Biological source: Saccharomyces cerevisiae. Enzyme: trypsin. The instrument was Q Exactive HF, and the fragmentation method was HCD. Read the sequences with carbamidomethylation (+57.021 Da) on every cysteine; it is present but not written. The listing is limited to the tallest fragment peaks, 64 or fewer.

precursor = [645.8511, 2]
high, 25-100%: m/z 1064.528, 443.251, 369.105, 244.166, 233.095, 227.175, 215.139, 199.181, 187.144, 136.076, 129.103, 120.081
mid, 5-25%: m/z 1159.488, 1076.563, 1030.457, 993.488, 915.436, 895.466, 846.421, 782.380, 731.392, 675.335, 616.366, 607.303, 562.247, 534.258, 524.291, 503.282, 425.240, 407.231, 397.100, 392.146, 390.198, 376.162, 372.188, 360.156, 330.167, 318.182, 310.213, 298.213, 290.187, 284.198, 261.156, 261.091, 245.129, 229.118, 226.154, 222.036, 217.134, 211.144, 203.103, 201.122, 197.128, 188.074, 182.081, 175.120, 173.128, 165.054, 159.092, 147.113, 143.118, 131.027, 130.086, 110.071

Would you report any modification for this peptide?
None to report.

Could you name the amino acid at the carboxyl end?
Lysine (K).

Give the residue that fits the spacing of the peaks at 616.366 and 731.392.
The gap comes to 115.026. The residue that fits is aspartate (D), residue mass 115.027.

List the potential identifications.
IIAFDDLIENK
Confidence: confident

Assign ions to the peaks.
m/z 147.113: y1
m/z 261.156: y2
m/z 390.198: y3
m/z 503.282: y4
m/z 616.366: y5
m/z 731.392: y6
m/z 846.421: y7
m/z 993.488: y8
m/z 1064.528: y9
m/z 227.175: b2
m/z 298.213: b3
m/z 675.335: b6
m/z 129.103: y1-H2O
m/z 130.086: y1-NH3
m/z 372.188: y3-H2O
m/z 199.181: a2
m/z 120.081: Imm-F

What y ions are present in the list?
y1, y2, y3, y4, y5, y6, y7, y8 and y9.

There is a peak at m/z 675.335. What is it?
m/z 675.335, ion b6, the first 6 residues (IIAFDD), charge 1+.

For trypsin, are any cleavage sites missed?
Zero.